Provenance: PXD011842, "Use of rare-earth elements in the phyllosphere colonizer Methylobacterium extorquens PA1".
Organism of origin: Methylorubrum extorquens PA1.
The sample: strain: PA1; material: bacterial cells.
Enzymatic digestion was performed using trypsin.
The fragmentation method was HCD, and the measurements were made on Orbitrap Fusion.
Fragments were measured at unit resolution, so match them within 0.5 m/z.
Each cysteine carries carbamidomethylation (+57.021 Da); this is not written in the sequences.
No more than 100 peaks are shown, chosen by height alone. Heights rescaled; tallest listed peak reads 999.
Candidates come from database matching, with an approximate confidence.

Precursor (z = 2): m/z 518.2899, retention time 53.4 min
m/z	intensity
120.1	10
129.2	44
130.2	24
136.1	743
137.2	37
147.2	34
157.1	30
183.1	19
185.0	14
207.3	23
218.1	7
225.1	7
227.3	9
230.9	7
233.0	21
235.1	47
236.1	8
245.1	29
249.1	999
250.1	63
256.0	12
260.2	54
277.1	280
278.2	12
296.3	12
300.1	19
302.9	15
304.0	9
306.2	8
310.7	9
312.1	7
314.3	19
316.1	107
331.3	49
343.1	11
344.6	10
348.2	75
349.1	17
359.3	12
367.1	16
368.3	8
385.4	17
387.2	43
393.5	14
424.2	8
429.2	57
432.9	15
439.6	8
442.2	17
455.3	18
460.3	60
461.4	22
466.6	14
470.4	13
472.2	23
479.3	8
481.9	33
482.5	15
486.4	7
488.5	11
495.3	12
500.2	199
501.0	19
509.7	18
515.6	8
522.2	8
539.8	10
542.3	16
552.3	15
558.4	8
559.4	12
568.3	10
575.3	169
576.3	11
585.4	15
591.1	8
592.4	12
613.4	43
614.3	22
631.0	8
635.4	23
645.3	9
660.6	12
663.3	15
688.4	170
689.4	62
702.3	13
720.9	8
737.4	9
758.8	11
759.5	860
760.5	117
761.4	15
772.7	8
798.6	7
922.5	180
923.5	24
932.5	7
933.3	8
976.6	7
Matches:
1) LYAIDEAIK, 0.99
Calculated monoisotopic mass: 1034.5648 Da
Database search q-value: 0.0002
Observed mass: 1034.565 Da
Order taken from the database: none
Identified fragments:
a2 249.1
y7 759.5
imm. Y 136.1
b2 277.1
y8 922.5
y6 688.4
y5 575.3
y7 13C 760.5
b3 348.2
y6 13C 689.4
y4 460.3
y2 260.2
y3 331.3
y1-H2O 129.2
y1 147.2
y8 13C 923.5